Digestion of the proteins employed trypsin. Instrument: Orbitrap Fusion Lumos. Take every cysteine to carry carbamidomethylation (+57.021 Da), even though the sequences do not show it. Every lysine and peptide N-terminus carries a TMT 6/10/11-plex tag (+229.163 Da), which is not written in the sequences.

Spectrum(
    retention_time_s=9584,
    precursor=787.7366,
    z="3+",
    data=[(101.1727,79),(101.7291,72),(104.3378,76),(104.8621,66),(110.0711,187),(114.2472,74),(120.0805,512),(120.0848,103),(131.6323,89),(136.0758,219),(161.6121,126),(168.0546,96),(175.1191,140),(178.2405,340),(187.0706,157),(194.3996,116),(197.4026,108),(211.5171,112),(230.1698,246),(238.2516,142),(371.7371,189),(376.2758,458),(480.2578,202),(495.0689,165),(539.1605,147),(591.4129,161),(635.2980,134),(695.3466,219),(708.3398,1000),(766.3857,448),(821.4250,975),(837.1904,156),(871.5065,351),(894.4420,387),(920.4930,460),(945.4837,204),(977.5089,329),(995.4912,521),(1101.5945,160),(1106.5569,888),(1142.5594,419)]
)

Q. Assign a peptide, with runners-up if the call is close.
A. YAEDIVGELFTQANTFASR
Confidence: confident, 99%

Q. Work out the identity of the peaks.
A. 120.08 [imm(F)], 136.08 [imm(Y)], 175.12 [y1], 187.07 [internal GE], 230.17 [cleaved tag], 480.26 [y4], 695.35 [y6], 708.34 [b4], 766.39 [y7], 821.43 [b5], 894.44 [y8], 920.49 [b6], 977.51 [b7], 995.49 [y9], 1106.56 [b8], 1142.56 [y10]

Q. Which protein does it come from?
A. Wiskott-Aldrich syndrome protein family member (WASF2, A0ABI8ANI2), residues 46 to 64.

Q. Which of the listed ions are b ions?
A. b4, b5, b6, b7 and b8.

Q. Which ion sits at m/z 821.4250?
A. m/z 821.4250 corresponds to b5, i.e. the first 5 residues (YAEDI), charge 1+.